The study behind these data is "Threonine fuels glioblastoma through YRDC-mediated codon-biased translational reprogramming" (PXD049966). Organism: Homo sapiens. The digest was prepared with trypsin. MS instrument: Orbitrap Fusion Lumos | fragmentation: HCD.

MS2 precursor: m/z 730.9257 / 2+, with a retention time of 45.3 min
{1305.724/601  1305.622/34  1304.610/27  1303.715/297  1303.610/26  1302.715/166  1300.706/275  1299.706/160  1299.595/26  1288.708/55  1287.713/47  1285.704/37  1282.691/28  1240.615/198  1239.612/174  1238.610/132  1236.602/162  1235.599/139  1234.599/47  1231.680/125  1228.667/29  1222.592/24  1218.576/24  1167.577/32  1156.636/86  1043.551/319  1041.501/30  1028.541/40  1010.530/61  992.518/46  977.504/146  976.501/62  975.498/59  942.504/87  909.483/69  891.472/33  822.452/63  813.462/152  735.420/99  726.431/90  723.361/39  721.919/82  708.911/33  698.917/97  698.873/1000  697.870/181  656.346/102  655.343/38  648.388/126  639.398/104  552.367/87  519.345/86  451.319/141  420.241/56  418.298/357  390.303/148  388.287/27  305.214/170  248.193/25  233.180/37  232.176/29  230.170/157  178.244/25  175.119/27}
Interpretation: (+304.21)-ITESSSTK(+304.21)
P(correct): 99%
Calculated monoisotopic mass: 1459.8379 Da | Precursor mass error: -0.7 ppm | Bonds covered: 7 of 7 | Source protein: Cohesin subunit SA-2 (STAG2, Q8N3U4) | Precursor neutral mass: 1459.837 Da
Marked peaks:
{1305.724/601 [none]  1305.622/34 [none]  1304.610/27 [none]  1303.715/297 [none]  1303.610/26 [none]  1302.715/166 [none]  1300.706/275 [none]  1299.706/160 [none]  1299.595/26 [none]  1288.708/55 [none]  1287.713/47 [none]  1285.704/37 [none]  1282.691/28 [none]  1240.615/198 [none]  1239.612/174 [none]  1238.610/132 [none]  1236.602/162 [none]  1235.599/139 [none]  1234.599/47 [none]  1231.680/125 [none]  1228.667/29 [none]  1222.592/24 [none]  1218.576/24 [none]  1167.577/32 [none]  1156.636/86 [none]  1043.551/319 [y7]  1041.501/30 [none]  1028.541/40 [none]  1010.530/61 [b7]  992.518/46 [b7-H2O]  977.504/146 [none]  976.501/62 [none]  975.498/59 [none]  942.504/87 [y6]  909.483/69 [b6]  891.472/33 [b6-H2O]  822.452/63 [b5]  813.462/152 [y5]  735.420/99 [b4]  726.431/90 [y4]  723.361/39 [none]  721.919/82 [precursor-H2O^2+]  708.911/33 [none]  698.917/97 [none]  698.873/1000 [none]  697.870/181 [none]  656.346/102 [none]  655.343/38 [none]  648.388/126 [b3]  639.398/104 [y3]  552.367/87 [y2]  519.345/86 [b2]  451.319/141 [y1]  420.241/56 [none]  418.298/357 [b1]  390.303/148 [a1]  388.287/27 [none]  305.214/170 [cleaved tag]  248.193/25 [none]  233.180/37 [none]  232.176/29 [none]  230.170/157 [none]  178.244/25 [none]  175.119/27 [none]}